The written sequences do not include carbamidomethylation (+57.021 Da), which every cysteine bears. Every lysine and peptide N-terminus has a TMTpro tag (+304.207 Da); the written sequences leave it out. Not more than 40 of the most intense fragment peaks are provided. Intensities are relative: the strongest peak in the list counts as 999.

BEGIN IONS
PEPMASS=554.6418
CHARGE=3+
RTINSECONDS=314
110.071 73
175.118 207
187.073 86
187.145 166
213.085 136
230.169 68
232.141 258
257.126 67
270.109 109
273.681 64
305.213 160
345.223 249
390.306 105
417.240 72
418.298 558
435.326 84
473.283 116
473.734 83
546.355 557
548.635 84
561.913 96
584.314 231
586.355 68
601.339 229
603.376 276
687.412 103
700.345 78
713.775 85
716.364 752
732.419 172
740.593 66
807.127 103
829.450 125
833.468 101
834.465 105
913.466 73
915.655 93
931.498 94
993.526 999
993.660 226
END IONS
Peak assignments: 175.12 is y1; 232.14 is y2; 345.22 is y3; 473.28 is y4; 601.34 is y5; 716.36 is y6; 829.45 is y7; 418.30 is b1; 546.36 is b2; 603.38 is b3; 732.42 is b4; 833.47 is b5; 584.31 is y5-17; 913.47 is y8-17; 586.36 is b3-17; 390.31 is a1; 548.64 is precursor-18(3+); 257.13 is internal QQ; 305.21 is cleaved tag; 834.47 is b5+i
Rank 1: LQGETLDQQLGR, probability 99%
Calculated mass: 1660.9069 Da | Matched intensity: 61% | Bonds covered: 11 of 11 | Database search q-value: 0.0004 | Protein match: NPC intracellular cholesterol transporter 1 (NPC1, O15118) | Position in protein: 715-726 | Organism: Homo sapiens | Neutral mass: 1660.904 Da | Order not shown by the fragments: none

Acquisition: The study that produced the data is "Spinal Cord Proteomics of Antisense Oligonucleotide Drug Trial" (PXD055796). The sample analysed here came from Homo sapiens. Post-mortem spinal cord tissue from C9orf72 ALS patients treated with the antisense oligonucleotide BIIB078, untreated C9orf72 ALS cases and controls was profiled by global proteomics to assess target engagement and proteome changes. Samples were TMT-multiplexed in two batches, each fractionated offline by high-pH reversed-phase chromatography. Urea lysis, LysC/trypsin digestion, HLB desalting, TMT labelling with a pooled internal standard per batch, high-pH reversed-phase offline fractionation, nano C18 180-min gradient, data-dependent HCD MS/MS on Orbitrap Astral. Digestion: trypsin. Instrument and fragmentation method: Orbitrap Astral, HCD.